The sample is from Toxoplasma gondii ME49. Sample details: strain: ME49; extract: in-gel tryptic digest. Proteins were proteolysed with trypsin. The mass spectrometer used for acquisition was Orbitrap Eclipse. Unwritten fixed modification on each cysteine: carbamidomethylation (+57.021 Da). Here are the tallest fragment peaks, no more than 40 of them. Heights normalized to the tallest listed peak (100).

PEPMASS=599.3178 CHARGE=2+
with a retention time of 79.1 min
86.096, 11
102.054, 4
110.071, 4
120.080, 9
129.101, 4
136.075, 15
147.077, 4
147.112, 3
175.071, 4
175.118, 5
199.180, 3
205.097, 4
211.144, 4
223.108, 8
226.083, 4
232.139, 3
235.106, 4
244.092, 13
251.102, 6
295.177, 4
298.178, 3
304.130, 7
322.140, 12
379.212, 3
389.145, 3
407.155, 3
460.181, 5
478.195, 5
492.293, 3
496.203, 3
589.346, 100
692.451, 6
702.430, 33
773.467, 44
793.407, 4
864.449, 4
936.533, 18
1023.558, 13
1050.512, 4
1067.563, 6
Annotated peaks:
m/z 86.096: L/I immonium
m/z 120.080: F immonium
m/z 136.075: Y immonium
m/z 147.077: a2
m/z 175.071: b2
m/z 175.118: y1
m/z 205.097: FG internal
m/z 211.144: LP internal
m/z 223.108: SY-CO internal
m/z 232.139: y2
m/z 235.106: YA internal
m/z 244.092: b3-H2O
m/z 251.102: SY internal
m/z 295.177: y5^2
m/z 304.130: SYA-H2O internal
m/z 322.140: SYA internal
m/z 379.212: y3
m/z 407.155: b4-H2O
m/z 478.195: b5-H2O
m/z 492.293: y4
m/z 496.203: b5
m/z 589.346: y5
m/z 702.430: y6
m/z 773.467: y7
m/z 936.533: y8
m/z 1023.558: y9
Proposed sequence: SSSYALPLFGR (confidence 99%)
PTMs: none
Elemental formula: C55H84N14O16
Theoretical neutral mass: 1196.6190 Da
Bonds covered: 9 of 10
Protein match: Uncharacterized protein (TGME49_234230, S8EWV4)
Neutral mass: 1196.621 Da